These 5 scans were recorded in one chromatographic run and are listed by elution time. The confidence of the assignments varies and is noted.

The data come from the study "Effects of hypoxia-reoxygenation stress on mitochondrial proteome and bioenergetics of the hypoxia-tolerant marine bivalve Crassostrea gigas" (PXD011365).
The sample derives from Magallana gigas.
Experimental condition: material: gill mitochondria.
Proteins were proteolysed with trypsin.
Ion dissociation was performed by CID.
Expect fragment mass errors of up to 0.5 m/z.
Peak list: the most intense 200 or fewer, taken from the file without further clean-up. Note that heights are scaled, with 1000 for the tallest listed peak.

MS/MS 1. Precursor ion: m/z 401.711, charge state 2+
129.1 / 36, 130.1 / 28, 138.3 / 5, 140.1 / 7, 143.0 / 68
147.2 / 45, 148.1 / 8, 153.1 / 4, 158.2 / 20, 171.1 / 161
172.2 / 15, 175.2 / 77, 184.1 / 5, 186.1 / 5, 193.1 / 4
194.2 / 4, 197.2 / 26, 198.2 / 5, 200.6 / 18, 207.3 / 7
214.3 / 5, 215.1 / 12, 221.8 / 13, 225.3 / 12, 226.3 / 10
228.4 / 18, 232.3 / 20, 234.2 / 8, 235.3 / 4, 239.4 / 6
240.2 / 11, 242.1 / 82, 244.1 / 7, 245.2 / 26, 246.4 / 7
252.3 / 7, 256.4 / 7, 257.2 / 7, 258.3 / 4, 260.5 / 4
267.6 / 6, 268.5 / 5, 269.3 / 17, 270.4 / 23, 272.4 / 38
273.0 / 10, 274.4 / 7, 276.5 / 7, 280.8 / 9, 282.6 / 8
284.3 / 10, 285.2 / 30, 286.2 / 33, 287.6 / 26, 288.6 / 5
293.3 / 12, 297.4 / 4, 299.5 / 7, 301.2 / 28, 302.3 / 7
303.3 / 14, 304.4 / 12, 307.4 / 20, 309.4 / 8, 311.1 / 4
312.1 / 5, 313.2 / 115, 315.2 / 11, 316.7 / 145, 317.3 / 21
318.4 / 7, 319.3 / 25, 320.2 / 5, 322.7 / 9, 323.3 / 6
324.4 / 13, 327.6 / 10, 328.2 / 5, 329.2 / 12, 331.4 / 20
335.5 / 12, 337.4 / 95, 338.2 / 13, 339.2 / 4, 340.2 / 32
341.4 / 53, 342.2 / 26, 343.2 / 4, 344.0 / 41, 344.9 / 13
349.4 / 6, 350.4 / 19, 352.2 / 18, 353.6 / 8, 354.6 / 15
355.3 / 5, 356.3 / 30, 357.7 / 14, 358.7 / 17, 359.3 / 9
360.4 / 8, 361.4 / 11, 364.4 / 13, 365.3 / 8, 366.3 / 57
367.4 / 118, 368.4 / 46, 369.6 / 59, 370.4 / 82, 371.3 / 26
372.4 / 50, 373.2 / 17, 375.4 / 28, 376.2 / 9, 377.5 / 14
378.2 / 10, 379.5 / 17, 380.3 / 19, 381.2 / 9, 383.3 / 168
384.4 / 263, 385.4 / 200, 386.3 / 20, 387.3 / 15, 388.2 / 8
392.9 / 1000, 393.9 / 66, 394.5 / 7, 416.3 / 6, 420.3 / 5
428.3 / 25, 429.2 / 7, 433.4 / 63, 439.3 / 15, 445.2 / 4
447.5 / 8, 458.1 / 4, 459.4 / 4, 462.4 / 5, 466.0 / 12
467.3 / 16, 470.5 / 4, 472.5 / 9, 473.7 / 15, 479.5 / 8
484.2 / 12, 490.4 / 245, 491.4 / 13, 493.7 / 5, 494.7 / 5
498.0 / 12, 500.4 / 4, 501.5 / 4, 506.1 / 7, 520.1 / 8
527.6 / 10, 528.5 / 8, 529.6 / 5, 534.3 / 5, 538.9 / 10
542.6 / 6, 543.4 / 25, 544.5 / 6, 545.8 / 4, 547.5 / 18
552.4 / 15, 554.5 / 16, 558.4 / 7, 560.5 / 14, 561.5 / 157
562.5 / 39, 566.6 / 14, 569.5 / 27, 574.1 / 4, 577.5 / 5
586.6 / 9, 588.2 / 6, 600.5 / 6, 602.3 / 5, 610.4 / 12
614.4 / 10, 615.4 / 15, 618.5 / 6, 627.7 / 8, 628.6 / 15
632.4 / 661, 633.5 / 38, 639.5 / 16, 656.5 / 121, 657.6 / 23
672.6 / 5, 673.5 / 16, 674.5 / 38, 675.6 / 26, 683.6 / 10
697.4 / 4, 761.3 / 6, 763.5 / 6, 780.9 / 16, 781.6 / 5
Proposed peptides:
1. AVAAGNSGR: firm
Mods: none; Calculated monoisotopic mass: 801.4093 Da; Bond coverage: 6 of 8; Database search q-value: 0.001; Observed mass: 801.407 Da
Peak identities: 392.9 p-H2O++, 632.4 y7, 490.4 y5, 171.1 b2, 561.5 y6, 316.7 y7++, 313.2 b4, 242.1 b3, 370.4 b5, 175.2 y1, 433.4 y4, 562.5 y6 isotope, 633.5 y7 isotope, 301.2 y3-H2O, 371.3 b5 isotope, 319.3 y3, 491.4 y5 isotope

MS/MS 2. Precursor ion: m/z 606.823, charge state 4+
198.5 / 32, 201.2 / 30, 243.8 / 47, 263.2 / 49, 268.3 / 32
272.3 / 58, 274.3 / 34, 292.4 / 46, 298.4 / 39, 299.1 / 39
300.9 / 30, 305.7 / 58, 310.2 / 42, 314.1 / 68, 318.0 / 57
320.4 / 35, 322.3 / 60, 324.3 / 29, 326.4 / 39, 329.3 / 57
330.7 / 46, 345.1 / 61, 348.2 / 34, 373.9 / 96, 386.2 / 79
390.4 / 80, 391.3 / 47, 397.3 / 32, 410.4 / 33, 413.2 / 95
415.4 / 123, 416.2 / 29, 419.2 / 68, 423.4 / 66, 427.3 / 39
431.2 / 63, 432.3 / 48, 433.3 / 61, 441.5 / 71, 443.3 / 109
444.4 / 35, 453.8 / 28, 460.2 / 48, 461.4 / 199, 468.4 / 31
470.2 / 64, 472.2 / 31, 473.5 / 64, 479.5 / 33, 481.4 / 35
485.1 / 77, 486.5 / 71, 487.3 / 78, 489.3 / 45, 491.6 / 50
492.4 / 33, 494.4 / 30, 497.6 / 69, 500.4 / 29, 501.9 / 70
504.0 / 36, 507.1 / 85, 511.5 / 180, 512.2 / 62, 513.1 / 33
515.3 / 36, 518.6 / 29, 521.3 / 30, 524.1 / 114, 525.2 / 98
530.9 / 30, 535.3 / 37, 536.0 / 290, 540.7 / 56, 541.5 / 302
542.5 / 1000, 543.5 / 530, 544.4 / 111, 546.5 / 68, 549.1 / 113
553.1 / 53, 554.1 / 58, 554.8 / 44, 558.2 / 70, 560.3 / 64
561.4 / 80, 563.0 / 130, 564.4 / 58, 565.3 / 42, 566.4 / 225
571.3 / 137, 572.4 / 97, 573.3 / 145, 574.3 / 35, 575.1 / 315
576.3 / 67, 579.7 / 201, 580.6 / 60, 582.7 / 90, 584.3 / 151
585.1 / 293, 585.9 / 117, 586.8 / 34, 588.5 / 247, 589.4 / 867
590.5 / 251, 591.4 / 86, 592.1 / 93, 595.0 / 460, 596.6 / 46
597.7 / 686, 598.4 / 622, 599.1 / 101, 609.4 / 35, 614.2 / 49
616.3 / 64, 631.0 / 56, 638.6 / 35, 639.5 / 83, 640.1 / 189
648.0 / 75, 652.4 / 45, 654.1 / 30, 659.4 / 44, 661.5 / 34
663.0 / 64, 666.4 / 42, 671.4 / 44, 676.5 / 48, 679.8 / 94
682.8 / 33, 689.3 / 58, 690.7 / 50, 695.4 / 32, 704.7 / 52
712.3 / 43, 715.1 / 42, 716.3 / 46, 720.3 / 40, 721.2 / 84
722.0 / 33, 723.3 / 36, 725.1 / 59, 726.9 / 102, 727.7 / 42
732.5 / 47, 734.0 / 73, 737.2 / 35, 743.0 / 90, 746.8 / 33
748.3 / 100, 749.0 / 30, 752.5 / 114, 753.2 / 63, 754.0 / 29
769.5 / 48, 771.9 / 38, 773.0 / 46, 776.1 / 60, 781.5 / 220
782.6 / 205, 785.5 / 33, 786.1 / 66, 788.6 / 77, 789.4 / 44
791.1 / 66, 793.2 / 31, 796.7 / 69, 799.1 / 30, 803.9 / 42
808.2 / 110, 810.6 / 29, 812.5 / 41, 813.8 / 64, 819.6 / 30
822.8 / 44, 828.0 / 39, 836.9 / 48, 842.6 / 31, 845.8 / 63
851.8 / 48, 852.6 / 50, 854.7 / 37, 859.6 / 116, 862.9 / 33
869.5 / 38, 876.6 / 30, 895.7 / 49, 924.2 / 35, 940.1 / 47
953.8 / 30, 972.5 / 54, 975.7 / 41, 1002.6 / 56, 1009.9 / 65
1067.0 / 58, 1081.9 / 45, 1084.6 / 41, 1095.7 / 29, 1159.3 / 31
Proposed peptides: none found
Observed mass: 2423.263 Da

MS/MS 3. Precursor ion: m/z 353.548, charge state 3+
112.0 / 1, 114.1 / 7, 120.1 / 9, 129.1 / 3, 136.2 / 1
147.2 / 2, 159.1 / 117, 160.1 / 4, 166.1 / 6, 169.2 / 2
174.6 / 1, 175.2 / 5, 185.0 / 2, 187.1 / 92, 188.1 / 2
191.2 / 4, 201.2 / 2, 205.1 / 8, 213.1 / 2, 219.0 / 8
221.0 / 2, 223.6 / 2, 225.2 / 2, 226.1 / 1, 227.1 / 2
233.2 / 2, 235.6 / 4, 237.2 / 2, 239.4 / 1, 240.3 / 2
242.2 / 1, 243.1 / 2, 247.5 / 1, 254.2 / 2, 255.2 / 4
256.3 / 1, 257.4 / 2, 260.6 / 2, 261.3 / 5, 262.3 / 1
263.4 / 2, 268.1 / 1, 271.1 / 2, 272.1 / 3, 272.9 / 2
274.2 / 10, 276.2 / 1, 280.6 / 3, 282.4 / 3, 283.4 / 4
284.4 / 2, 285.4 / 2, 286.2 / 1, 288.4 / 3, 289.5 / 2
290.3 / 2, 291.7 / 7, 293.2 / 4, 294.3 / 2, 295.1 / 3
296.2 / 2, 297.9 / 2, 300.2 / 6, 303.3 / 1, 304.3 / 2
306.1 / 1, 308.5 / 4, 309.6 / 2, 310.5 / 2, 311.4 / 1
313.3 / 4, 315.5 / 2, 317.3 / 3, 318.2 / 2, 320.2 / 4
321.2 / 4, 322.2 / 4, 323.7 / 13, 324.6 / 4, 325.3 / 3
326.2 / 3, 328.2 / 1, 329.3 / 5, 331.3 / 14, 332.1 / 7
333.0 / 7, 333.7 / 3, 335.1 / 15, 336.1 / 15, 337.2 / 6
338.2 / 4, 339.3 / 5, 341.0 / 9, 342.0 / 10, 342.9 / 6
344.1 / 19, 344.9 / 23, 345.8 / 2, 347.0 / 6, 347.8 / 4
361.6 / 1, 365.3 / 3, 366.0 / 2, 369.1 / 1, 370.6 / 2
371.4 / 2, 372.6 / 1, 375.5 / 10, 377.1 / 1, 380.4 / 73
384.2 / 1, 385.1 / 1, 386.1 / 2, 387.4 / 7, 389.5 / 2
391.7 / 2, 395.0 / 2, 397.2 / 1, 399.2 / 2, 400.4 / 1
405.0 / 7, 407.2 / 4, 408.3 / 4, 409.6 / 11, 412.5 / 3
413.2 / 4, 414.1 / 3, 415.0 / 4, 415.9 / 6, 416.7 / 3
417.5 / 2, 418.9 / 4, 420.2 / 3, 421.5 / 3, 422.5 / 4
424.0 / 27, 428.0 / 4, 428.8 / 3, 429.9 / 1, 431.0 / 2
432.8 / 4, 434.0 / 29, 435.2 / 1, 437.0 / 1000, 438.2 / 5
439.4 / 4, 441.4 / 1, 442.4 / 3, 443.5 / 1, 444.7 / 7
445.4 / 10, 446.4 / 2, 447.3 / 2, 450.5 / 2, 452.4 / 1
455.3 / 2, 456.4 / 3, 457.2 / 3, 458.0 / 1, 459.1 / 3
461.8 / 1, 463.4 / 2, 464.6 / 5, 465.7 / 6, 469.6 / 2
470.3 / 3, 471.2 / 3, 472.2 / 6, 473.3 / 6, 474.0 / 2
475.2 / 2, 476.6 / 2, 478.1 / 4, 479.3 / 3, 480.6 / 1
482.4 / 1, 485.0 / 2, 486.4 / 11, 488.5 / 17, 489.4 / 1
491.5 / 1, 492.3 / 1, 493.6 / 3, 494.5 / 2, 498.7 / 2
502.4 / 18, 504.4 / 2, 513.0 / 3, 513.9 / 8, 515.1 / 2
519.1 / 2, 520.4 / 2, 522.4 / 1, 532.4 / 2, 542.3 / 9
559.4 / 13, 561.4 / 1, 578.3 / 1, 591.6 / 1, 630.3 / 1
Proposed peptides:
1. SVLLVTDRR: good
Mods: none; Calculated monoisotopic mass: 1057.6244 Da; Bond coverage: 2 of 8; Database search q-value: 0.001; Observed mass: 1057.622 Da
Peak identities: 437.0 y7++, 159.1 a2, 187.1 b2, 380.4 y6++, 434.0 b8-H2O++

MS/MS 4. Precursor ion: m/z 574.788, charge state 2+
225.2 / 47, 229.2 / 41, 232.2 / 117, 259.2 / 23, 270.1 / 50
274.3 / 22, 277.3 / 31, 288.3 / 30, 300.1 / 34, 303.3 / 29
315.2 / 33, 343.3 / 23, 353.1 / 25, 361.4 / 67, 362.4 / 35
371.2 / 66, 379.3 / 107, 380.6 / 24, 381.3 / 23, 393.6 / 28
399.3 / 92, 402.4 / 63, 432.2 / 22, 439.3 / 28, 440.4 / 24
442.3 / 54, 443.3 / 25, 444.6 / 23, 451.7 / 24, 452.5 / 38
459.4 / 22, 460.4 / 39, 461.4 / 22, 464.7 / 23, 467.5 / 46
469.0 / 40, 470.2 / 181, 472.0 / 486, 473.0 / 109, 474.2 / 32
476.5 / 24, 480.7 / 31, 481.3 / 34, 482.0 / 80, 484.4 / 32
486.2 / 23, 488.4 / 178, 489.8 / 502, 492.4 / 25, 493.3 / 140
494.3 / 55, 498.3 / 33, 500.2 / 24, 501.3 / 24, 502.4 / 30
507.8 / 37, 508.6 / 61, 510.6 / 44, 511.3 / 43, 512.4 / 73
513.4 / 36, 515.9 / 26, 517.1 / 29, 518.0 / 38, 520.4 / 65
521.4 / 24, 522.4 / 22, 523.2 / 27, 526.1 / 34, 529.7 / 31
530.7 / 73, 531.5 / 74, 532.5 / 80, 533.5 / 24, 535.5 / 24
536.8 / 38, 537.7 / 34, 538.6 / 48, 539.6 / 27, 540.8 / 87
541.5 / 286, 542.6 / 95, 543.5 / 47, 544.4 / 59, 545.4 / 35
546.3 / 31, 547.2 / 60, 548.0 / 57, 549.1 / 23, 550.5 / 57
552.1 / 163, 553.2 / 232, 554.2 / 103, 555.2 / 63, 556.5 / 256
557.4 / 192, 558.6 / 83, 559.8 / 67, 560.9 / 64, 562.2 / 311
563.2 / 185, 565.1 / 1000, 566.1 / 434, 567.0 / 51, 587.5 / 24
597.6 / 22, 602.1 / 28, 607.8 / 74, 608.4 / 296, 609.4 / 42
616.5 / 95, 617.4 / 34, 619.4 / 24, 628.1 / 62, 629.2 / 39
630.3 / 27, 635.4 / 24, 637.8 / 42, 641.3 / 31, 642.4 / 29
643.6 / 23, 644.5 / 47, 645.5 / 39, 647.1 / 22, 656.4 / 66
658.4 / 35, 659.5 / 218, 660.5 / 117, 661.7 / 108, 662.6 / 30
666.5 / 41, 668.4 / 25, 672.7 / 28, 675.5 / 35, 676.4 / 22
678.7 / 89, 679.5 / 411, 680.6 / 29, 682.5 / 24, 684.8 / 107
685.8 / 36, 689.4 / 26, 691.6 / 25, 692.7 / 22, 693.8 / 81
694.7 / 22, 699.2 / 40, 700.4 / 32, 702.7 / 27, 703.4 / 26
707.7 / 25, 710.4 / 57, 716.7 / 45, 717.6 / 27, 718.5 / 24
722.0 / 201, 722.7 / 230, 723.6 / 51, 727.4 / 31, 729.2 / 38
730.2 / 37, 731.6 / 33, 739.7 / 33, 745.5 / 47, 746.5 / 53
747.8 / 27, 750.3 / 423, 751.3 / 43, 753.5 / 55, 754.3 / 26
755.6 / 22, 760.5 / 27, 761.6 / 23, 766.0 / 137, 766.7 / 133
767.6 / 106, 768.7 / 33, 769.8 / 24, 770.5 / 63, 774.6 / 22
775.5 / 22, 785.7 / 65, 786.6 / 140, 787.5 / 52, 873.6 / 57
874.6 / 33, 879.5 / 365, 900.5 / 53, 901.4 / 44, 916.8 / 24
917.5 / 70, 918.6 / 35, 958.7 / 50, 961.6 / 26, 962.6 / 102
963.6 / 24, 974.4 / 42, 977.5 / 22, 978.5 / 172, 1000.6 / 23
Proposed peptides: unknown
Observed mass: 1147.561 Da

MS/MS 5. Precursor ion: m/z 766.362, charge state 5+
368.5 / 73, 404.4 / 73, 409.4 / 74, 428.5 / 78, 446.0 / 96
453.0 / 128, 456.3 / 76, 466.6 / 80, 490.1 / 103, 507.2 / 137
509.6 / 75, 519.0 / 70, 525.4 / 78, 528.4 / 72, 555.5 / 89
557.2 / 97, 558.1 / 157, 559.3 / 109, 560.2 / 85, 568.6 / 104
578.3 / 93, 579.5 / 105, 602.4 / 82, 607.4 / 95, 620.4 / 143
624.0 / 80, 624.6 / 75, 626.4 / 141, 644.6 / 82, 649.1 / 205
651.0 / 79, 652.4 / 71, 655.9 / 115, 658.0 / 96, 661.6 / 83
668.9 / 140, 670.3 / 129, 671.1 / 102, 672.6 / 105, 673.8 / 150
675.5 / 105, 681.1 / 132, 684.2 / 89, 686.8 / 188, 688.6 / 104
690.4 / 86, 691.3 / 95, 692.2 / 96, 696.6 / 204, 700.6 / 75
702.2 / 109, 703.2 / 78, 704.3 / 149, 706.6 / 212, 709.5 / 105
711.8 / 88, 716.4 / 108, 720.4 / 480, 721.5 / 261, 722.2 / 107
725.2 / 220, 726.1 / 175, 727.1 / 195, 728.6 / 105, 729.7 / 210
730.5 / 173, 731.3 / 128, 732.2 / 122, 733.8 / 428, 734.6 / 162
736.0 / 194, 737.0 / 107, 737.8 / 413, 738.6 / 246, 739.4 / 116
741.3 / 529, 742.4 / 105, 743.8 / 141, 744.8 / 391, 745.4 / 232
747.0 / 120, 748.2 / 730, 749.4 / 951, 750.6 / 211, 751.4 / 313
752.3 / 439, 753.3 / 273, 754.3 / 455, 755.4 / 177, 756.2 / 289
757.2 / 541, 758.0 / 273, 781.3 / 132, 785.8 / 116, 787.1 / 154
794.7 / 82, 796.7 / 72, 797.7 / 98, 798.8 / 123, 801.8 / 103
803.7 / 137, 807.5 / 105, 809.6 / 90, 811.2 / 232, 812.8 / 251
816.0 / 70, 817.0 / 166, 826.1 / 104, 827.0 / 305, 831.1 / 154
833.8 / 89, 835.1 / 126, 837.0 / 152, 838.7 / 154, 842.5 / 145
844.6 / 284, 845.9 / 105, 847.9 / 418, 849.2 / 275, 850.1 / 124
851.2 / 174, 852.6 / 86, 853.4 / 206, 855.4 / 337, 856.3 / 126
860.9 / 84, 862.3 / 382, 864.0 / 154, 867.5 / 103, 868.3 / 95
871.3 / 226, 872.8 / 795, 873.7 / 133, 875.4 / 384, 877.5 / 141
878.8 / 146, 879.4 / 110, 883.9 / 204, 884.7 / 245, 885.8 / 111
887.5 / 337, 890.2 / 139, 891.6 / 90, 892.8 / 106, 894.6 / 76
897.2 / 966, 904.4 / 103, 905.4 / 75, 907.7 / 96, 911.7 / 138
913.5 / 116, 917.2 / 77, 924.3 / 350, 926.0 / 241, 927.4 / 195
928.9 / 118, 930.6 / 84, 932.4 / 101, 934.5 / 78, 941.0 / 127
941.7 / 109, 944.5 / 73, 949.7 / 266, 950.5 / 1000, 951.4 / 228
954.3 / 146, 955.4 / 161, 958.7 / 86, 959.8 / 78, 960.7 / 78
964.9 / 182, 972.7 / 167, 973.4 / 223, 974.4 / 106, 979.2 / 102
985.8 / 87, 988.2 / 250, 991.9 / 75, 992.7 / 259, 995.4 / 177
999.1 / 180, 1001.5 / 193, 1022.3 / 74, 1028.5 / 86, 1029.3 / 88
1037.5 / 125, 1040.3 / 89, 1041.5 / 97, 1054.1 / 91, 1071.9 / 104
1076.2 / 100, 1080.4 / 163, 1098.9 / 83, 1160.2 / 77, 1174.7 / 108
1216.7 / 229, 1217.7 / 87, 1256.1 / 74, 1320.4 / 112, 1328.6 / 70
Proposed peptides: no confident match
Observed mass: 3826.774 Da